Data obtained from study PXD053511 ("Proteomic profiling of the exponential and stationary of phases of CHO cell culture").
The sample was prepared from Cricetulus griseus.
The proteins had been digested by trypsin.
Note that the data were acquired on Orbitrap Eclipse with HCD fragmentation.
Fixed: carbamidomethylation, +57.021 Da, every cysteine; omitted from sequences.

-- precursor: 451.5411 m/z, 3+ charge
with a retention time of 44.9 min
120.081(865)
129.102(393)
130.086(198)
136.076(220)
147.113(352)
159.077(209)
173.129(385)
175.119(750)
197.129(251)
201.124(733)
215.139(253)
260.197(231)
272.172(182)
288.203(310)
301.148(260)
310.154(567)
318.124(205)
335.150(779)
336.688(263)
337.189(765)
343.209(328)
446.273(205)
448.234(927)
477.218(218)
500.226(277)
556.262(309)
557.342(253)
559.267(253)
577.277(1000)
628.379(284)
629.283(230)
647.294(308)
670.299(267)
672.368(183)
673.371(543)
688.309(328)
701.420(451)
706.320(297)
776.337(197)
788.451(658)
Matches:
  GFHGTFEELCR - firm
Calculated mass: 1351.5979 Da
Mass error: +2.6 ppm
Share of listed intensity explained: 42%
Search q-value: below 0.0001
Observed mass: 1351.601 Da
Residues whose order the peaks leave open: G1-T5
Peak assignments:
mz,ion
120.081,imm. F
159.077,GT internal
175.119,y(1)
318.124,y(2)-NH3
335.150,y(2)
448.234,y(3)
500.226,b(5)
559.267,y(4)-H2O
577.277,y(4)
629.283,b(6)-H2O
647.294,b(6)
688.309,y(5)-H2O
706.320,y(5)
776.337,b(7)